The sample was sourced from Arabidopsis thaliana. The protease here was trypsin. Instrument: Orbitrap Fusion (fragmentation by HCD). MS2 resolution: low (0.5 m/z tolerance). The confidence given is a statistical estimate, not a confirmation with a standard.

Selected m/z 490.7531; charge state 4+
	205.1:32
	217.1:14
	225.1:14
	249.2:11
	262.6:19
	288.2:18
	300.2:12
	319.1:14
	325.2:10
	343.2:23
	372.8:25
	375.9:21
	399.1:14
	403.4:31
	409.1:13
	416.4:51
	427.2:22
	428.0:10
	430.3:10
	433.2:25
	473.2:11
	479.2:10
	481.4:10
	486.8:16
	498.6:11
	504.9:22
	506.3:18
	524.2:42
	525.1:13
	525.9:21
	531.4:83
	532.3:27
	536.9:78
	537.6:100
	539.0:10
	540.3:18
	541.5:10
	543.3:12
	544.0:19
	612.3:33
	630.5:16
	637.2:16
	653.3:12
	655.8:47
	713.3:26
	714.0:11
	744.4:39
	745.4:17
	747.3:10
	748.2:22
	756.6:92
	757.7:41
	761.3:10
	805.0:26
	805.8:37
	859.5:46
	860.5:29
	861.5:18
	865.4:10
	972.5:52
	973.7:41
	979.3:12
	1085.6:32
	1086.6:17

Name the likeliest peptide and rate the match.
GFFPSDSHLLDNVDKIR [firm]

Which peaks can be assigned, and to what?
288.2: y2
416.4: y3
531.4: y4
630.5: y5
744.4: y6
372.8: y6^2
859.5: y7
430.3: y7^2
972.5: y8
486.8: y8^2
325.2: y8^3
1085.6: y9
543.3: y9^2
612.3: y10^2
655.8: y11^2
756.6: y13^2
805.0: y14^2
205.1: b2
532.3: y4 13C
745.4: y6 13C
860.5: y7 13C
973.7: y8 13C
1086.6: y9 13C